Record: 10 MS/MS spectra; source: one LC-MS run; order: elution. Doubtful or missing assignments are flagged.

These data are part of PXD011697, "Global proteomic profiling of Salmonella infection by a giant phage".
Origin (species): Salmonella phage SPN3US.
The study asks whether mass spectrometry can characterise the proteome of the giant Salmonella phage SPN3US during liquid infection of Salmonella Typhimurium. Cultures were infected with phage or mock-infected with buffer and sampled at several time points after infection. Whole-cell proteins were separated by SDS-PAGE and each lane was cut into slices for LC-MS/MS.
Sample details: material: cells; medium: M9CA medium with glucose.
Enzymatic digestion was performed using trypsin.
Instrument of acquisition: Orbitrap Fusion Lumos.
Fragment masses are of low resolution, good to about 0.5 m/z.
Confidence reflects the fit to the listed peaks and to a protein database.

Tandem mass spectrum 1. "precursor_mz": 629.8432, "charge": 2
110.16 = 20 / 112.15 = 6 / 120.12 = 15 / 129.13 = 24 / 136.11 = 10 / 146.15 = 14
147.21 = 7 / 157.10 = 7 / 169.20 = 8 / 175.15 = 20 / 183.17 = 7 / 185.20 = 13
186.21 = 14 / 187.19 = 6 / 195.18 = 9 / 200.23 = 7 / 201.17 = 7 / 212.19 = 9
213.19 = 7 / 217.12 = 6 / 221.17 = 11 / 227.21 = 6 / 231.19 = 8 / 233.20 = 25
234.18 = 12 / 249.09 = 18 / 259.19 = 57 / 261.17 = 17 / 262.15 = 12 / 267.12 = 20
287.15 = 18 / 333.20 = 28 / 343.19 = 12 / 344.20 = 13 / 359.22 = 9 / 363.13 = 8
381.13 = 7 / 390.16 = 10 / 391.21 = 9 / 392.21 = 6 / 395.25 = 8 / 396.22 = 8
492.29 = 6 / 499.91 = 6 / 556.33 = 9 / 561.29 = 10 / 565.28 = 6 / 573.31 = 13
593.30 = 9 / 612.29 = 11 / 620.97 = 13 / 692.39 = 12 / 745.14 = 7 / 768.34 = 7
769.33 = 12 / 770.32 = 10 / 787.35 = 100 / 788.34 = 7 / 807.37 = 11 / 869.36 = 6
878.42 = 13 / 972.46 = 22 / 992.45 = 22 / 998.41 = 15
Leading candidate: no peptide assigned

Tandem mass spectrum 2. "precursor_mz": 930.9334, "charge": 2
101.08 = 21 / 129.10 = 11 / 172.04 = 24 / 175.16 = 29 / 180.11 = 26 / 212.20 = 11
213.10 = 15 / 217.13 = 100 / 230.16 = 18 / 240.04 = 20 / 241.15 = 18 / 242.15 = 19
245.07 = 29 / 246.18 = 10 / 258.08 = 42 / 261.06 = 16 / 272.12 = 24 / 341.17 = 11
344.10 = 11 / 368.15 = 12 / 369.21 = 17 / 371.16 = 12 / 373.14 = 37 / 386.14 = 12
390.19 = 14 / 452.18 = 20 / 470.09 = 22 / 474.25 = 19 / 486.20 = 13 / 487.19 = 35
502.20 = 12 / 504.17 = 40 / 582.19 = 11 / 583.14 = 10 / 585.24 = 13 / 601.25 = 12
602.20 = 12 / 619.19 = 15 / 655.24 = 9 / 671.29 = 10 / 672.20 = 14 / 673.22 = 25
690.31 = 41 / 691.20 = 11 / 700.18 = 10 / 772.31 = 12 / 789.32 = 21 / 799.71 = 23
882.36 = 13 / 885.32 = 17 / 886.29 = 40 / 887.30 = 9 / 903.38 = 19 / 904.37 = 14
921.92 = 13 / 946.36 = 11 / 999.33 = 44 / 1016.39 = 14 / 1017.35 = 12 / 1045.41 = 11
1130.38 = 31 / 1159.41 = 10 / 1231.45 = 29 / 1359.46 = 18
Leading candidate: not identified

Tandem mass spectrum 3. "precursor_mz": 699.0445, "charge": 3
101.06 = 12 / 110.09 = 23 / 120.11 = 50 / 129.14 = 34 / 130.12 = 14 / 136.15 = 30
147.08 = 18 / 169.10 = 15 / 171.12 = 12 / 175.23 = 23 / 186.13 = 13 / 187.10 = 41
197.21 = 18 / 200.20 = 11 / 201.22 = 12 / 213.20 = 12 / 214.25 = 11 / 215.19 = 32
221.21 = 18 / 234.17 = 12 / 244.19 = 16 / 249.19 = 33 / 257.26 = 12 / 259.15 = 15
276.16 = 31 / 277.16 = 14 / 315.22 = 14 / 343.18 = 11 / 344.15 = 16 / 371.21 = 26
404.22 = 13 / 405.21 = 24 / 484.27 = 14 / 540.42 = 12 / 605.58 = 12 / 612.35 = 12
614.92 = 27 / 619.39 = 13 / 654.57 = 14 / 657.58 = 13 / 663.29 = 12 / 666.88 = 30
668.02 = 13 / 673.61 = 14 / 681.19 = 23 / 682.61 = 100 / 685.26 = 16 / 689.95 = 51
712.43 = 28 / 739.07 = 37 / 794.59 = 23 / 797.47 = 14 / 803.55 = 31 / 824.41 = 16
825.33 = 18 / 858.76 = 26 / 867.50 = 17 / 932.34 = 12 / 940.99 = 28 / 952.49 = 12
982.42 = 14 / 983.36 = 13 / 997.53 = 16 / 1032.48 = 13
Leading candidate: LTFQQ[+0.9840]LPGTGVKPDQLHSK 0.80 or LTFQ[+0.9840]QLPGTGVKPDQLHSK 0.20
Localization is not certain.
Explained peaks (first sequence): y1 147.08, y2 234.17, y3 371.21, y3++ 186.13, y4 484.27, y5 612.35, y7 824.41, y8 952.49, y11++ 605.58, y13++ 682.61, y14++ 739.07, y15++ 803.55, y16++ 867.50, y17++ 940.99, b2 215.19, b5 619.39, b13++ 685.26, y1-H2O 129.14, b2-H2O 197.21, b3-H2O 344.15, a2 187.10, imm. H 110.09, imm. F 120.11

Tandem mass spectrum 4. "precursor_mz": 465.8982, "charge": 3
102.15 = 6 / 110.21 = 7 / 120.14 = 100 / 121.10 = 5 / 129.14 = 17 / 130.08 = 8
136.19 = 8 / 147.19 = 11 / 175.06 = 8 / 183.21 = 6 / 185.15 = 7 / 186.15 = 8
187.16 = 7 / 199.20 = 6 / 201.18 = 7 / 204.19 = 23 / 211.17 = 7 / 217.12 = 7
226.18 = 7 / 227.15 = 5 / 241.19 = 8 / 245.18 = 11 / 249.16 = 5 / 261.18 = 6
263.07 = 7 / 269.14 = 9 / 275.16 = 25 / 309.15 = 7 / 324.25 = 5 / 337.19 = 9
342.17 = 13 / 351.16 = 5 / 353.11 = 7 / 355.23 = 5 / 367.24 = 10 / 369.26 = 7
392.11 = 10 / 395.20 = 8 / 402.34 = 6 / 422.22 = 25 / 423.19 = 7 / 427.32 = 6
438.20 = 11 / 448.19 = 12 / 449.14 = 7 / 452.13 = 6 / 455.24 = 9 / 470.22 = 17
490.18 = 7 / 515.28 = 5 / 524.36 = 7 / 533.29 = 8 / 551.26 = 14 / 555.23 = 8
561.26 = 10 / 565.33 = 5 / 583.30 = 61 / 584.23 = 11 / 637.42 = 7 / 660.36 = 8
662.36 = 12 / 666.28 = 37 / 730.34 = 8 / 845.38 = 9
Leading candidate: KPQ[+0.9840]DLFDEFAGK 0.98
Explained peaks: y1 147.19, y2 204.19, y3 275.16, y4 422.22, y5 551.26, y6 666.28, b2 226.18, b3 355.23, b4 470.22, b5 583.30, b6 730.34, b7 845.38, b9++ 561.26, y1-H2O 129.14, y2-H2O 186.15, y5-H2O 533.29, b3-H2O 337.19, b5-H2O 565.33, imm. F 120.14, b5 13C 584.23

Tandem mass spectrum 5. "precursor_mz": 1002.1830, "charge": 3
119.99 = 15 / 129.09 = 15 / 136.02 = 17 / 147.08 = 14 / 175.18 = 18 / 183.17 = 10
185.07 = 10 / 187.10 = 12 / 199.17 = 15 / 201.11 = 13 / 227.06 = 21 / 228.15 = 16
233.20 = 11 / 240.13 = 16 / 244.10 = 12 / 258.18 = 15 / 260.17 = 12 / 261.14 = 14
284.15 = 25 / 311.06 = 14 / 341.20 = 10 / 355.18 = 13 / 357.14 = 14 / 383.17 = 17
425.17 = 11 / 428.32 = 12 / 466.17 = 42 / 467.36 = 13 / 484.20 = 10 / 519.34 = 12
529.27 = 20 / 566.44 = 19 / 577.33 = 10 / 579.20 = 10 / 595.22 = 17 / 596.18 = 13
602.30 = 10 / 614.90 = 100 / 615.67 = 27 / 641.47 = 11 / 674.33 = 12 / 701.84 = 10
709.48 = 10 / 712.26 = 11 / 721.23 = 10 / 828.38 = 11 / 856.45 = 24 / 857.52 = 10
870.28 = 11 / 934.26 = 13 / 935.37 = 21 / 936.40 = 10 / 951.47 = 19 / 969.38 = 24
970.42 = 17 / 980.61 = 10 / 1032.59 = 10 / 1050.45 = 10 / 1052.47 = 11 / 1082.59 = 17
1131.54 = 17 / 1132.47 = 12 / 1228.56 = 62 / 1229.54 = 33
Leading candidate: LNEATYC[+57.0215]VVEPEGVTLPPVYNEGVIIK isolated at M+1 0.90
Explained peaks: y1 147.08, y2 260.17, y3++ 187.10, y8 935.37, y10 1131.54, y10++ 566.44, y11 1228.56, y11++ 614.90, b3 357.14, b4 428.32, b8 951.47, b9 1050.45, y1-H2O 129.09, y3-H2O 355.18, b6-H2O 674.33, b8-NH3 934.26, y5 or b5 529.27, imm. Y 136.02, y8 13C 936.40, y10 13C 1132.47, y11 13C 1229.54

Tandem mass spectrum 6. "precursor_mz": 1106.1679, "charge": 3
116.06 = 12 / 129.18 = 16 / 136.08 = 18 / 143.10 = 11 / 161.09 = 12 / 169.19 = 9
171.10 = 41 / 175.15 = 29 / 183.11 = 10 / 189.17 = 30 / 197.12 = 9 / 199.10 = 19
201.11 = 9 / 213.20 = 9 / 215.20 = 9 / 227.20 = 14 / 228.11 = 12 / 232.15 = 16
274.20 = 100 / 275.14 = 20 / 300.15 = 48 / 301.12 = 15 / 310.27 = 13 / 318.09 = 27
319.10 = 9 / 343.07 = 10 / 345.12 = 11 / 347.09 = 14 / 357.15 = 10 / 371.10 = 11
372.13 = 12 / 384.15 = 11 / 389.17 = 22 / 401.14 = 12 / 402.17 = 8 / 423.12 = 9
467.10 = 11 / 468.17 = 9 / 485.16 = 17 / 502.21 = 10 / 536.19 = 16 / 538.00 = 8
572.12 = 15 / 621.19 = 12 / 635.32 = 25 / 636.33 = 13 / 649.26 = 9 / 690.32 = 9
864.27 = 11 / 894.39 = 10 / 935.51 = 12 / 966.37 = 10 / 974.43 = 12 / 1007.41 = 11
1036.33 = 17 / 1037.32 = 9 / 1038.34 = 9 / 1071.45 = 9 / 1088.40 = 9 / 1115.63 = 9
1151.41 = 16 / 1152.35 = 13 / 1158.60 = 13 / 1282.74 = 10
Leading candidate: STEAGGSYTFSSQN[+0.9840]IYDEVKDTANDVFDVR 0.65 or STEAGGSYTFSSQ[+0.9840]NIYDEVKDTANDVFDVR 0.10 or STEAGGSYTFSSQNIYDEVKDTANDVFDVR isolated at M+1 0.05
Explained peaks (first sequence): y1 175.15, y2 274.20, y4 536.19, y5 635.32, y7 864.27, y8 935.51, y9 1036.33, y10 1151.41, y17++ 1007.41, y20++ 1158.60, y22++ 1282.74, b2 189.17, b3 318.09, b11 1088.40, b2-H2O 171.10, b3-H2O 300.15, b6-H2O 485.16, b7-H2O 572.12, a2 161.09, b4-H2O or y3-H2O 371.10, y3-NH3 or b4-NH3 372.13, y3 or b4 389.17, imm. Y 136.08, y5 13C 636.33, y9 13C 1037.32, y10 13C 1152.35

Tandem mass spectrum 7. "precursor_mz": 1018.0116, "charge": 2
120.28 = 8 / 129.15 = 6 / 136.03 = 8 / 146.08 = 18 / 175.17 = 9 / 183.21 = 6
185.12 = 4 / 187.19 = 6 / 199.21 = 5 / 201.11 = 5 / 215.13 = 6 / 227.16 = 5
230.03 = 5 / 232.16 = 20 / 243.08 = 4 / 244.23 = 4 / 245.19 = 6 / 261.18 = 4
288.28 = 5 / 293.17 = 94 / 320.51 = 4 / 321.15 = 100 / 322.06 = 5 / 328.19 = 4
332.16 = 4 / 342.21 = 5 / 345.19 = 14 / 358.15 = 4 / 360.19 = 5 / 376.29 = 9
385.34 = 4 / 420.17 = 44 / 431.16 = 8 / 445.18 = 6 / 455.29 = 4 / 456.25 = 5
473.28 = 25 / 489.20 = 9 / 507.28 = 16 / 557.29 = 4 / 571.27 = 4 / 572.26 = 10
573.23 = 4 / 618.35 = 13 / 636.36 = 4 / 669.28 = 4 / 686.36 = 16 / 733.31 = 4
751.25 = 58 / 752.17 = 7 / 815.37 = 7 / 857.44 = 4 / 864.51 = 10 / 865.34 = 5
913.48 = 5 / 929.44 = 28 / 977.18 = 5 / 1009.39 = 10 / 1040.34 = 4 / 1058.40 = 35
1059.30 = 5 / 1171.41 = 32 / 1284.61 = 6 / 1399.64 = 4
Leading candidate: [+26.0157]-FFVSEDIIENENVQLGR 0.90
Explained peaks: y1 175.17, y2 232.16, y3 345.19, y4 473.28, y5 572.26, y6 686.36, y7 815.37, y8 929.44, y9 1058.40, y10 1171.41, y11 1284.61, y12 1399.64, b2 321.15, b3 420.17, b4 507.28, b5 636.36, b6 751.25, b7 864.51, y2-NH3 215.13, y3-NH3 328.19, y4-H2O 455.29, y6-NH3 669.28, b4-H2O 489.20, b5-H2O 618.35, b6-H2O 733.31, a1 146.08, a2 293.17, y5 13C 573.23, b6 13C 752.17, b7 13C 865.34, y9 13C 1059.30

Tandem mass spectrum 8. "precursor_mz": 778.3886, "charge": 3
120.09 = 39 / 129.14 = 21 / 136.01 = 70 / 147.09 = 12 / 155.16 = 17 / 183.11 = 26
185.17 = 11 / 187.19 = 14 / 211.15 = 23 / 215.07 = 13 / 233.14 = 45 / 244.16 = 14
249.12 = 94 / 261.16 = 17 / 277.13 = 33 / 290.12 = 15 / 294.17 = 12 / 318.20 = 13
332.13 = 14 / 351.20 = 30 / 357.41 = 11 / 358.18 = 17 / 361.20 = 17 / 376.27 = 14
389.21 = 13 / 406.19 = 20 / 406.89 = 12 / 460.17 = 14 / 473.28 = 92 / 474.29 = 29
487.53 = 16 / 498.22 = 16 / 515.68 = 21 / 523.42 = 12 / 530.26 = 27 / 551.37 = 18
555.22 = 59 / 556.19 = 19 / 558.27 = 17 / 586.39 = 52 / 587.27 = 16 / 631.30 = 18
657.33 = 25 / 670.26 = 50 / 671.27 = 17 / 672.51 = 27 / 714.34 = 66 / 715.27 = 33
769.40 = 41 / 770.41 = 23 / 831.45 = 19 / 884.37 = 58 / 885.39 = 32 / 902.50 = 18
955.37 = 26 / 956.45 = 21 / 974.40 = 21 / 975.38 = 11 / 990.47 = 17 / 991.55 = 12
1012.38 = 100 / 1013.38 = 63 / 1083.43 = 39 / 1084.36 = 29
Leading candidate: LYPLFDIAGPYAGADVN[+0.9840]GFGFK 0.98
Explained peaks: y1 147.09, y2 294.17, y3 351.20, y4 498.22, y5 555.22, y6 670.26, y7 769.40, y8 884.37, y9 955.37, y10 1012.38, y11 1083.43, y13++ 672.51, b2 277.13, b9 990.47, a2 249.12, imm. F 120.09, imm. Y 136.01, y5 13C 556.19, y6 13C 671.27, y7 13C 770.41, y8 13C 885.39, b9 13C 991.55, y10 13C 1013.38, y11 13C 1084.36

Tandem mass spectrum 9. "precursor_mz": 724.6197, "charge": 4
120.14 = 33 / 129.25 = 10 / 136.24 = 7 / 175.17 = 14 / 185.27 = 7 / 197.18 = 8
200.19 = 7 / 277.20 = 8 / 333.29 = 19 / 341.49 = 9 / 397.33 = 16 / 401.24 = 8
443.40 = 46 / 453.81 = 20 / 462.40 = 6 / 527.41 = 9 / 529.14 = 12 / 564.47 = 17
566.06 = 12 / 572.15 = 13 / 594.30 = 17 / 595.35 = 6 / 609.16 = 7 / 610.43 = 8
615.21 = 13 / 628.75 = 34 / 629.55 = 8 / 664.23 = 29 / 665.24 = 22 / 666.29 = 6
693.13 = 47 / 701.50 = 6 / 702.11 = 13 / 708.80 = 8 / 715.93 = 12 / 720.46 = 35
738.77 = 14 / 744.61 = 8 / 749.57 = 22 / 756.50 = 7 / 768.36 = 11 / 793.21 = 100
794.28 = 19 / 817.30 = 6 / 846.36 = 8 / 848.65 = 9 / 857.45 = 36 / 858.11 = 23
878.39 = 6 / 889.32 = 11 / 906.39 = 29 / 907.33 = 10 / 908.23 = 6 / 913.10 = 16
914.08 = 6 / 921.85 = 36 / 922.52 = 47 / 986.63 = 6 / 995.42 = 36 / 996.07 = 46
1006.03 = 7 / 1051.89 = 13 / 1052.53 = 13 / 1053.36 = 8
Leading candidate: M[+15.9949]T[-18.0106]ESFAQLFEESLKEIETRPGSIVR 0.35 or M[+15.9949]TES[-18.0106]FAQLFEESLKEIETRPGSIVR 0.25 or M[+15.9949]TE[-18.0106]SFAQLFEESLKEIETRPGSIVR 0.25
Localization is not certain.
Explained peaks (first sequence): y1 175.17, y8++ 443.40, y10++ 564.47, y12++ 693.13, y12+++ 462.40, y13++ 749.57, y14+++ 529.14, y15++ 857.45, y15+++ 572.15, y16++ 921.85, y16+++ 615.21, y17++ 995.42, y17+++ 664.23, y18++ 1052.53, y18+++ 702.11, y19+++ 744.61, y20+++ 768.36, y21+++ 817.30, y22+++ 846.36, b5 594.30, b7++ 397.33, b8 906.39, b9++ 527.41, b13++ 756.50, b17++ 1006.03, y6-H2O 610.43, y15-H2O++ 848.65, y16-H2O++ 913.10, y17-H2O++ 986.63, a8 878.39, y11++ or y6 628.75, y14++ or b7 793.21, b8-NH3 or y23+++ 889.32, precursor-H2O++++ 720.46, imm. F 120.14, b5 13C 595.35, b8 13C 907.33

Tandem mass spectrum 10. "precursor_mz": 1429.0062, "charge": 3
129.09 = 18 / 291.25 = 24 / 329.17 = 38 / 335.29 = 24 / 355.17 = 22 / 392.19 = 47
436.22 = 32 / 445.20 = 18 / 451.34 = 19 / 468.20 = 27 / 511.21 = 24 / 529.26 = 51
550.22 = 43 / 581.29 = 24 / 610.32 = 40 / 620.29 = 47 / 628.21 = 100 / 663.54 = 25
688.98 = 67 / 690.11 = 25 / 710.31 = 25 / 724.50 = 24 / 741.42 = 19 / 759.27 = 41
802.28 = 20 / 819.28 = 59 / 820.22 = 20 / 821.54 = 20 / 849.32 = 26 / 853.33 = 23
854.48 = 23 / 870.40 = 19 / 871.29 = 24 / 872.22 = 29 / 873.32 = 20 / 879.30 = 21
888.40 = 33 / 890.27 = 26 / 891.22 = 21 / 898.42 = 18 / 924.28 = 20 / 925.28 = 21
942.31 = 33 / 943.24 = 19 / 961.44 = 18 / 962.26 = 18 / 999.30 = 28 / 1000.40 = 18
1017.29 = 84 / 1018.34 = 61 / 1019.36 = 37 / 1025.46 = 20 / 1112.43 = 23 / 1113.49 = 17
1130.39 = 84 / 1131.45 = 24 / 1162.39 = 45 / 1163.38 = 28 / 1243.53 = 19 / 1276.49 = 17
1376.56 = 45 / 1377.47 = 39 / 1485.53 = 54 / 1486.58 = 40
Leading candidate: M[+15.9949]TN[+0.9840]TYMLAGQSTPQEIIESVEYGIYAPNFGGGQVDITSGK isolated at M+1 0.85
Explained peaks: y3 291.25, y4 392.19, y6 620.29, y10 961.44, y14 1376.56, y14++ 688.98, y15++ 724.50, y22++ 1130.39, b5 628.21, b6 759.27, b7 872.22, y1-H2O 129.09, b8-H2O 925.28, b22-H2O++ 1243.53, b7 13C 873.32, y14 13C 1377.47